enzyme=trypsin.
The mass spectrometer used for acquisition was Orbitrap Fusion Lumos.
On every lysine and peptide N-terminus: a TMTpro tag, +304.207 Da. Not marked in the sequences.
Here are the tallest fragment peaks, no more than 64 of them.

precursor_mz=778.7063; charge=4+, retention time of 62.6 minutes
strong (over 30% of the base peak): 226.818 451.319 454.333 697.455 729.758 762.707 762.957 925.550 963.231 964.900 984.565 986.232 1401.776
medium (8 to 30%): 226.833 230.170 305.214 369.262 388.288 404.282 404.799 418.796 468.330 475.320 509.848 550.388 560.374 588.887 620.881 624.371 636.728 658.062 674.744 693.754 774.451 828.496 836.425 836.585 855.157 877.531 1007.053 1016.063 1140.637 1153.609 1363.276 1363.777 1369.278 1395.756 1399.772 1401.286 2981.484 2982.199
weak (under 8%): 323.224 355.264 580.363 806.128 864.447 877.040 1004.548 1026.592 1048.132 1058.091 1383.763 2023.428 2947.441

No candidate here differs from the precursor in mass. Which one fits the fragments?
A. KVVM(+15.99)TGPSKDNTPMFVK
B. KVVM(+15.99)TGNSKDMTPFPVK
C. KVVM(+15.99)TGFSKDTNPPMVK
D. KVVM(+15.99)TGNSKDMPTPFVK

A (KVVM(+15.99)TGPSKDNTPMFVK). Matched b and y ions per candidate: 14 for A, 7 for B, 8 for C and 8 for D.

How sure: high, 99%
Peaks accounted for:
intact tag 305.21
b1^2 369.26
b2^2 418.80
y1 451.32
b3^2 468.33
y2 550.39
b6^2 620.88
b10^3 658.06
y3 697.46
b12^3 729.76
parent-64^4 762.71
parent-64^4 M+1 762.96
parent-17^4 774.45
y4 828.50
b2 836.59
y5 925.55
y13-17^2 1007.05
y6 1026.59
y7 1140.64